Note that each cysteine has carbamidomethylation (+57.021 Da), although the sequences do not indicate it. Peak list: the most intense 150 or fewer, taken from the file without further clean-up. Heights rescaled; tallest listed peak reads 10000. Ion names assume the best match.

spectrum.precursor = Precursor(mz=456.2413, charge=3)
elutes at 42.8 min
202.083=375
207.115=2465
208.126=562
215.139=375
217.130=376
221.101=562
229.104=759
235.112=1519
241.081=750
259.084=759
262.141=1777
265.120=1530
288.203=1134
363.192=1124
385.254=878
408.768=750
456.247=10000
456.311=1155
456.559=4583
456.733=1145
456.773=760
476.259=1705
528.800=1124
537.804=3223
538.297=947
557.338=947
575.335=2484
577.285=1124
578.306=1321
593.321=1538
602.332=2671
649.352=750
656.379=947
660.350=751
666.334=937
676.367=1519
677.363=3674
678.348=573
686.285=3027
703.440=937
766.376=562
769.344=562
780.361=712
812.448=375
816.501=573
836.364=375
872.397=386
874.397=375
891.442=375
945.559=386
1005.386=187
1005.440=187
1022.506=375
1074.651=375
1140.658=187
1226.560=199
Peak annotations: 262.14 y2 +DK, 363.19 y3 +T, 575.34 y5 +VL, 703.44 y6 +K, 408.77 y7 2+ +I, 945.56 y8 +E, 537.80 y9 2+ +E, 602.33 y10 2+ +E, 891.44 b7, 557.34 y5-H2O, 528.80 y9-H2O 2+, 593.32 y10-H2O 2+, 265.12 a2, 456.25 precursor 3+
Likeliest peptide: YEEEIKVLTDK
ID confidence: 99%
Molecular formula: C61H99N13O22
Calculated mass: 1365.7028 Da
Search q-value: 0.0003
Order taken from the database: D10-K11

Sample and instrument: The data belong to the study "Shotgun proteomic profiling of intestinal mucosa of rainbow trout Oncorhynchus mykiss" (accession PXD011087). Species of origin: Oncorhynchus mykiss. Sample details: material: posterior intestinal mucosa; treatment: mock exposure (sterile tryptic soya broth); time: 3 days post exposure; extract: FASP tryptic digest. Cleaved with trypsin. Recorded on TripleTOF 5600.